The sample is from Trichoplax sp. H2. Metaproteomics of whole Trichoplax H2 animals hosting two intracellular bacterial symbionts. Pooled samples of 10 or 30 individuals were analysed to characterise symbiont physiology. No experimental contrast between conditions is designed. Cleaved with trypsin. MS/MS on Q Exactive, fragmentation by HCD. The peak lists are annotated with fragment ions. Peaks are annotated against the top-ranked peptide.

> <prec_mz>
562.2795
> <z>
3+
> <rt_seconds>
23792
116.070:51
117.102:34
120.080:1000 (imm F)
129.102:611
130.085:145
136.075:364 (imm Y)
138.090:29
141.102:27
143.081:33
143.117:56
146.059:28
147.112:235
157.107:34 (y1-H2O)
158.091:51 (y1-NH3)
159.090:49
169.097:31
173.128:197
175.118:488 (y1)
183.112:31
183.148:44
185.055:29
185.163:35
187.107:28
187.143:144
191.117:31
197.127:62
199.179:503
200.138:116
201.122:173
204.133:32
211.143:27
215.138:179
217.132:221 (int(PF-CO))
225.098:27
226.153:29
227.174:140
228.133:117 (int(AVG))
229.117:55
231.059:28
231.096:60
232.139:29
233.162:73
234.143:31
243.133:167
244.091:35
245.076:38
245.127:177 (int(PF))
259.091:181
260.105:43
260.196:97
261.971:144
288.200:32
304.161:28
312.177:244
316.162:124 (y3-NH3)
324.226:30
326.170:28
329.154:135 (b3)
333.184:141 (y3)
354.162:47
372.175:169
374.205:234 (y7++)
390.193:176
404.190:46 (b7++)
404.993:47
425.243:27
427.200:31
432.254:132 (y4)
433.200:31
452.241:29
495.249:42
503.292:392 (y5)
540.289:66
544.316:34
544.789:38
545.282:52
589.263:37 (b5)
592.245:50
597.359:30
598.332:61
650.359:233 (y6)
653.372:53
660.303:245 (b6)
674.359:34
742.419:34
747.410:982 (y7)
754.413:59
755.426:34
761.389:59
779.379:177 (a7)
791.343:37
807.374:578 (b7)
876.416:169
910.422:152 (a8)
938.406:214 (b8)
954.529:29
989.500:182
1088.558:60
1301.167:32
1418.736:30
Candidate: GRDPYAFMPFAVGTR [0.99]
Modifications: none | Formula: C77H113N21O20S | Mass error: -1.5 ppm | Explained intensity: 50% | Bonds covered: 10 of 14 | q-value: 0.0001 | Observed mass: 1683.817 Da | Order not shown by the fragments: G1-D3, P4-Y5, G13-T14